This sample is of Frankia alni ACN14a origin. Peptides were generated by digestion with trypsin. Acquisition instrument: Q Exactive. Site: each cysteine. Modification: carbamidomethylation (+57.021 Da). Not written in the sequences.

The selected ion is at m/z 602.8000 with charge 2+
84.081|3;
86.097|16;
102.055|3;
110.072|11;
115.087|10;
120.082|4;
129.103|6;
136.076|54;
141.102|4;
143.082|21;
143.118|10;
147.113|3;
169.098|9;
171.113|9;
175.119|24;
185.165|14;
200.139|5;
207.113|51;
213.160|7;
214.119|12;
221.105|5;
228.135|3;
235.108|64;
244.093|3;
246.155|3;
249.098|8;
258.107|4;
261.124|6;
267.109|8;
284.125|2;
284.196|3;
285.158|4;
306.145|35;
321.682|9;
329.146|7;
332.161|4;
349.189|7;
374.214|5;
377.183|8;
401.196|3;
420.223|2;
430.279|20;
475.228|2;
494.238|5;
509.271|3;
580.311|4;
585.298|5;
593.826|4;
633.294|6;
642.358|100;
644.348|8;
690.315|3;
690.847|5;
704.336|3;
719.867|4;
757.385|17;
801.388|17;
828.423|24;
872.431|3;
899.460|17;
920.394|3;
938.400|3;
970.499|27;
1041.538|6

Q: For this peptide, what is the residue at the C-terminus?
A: Arginine, i.e. R.

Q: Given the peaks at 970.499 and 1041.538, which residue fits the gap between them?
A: With a residue mass of 71.037, alanine (A) matches the gap of 71.039.

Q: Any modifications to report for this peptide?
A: No.

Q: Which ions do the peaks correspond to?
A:
  86.097 L/I immonium
  115.087 internal-AA-CO
  136.076 Y immonium
  143.082 internal-AA
  175.119 y1+
  207.113 a2+
  214.119 internal-AAA
  235.108 b2+
  246.155 y2+
  258.107 internal-AAD
  284.125 internal-ADP
  285.158 internal-AAAA
  306.145 b3+
  321.682 y6++
  329.146 internal-AAAD
  349.189 a4+
  377.183 b4+
  430.279 y4+
  642.358 y6+
  757.385 y7+
  828.423 y8+
  899.460 y9+
  970.499 y10+
  1041.538 y11+

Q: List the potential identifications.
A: YAAAADPDALAR
Estimated confidence: 99%
Likely interfering peptide: VIAAAPPATAAAPASAGGERG (3+, m/z 602.65): b2+ 213.160, b3+ 284.196, y5+ 475.228, y7+ 633.294, y8+ 704.336, y9+ 801.388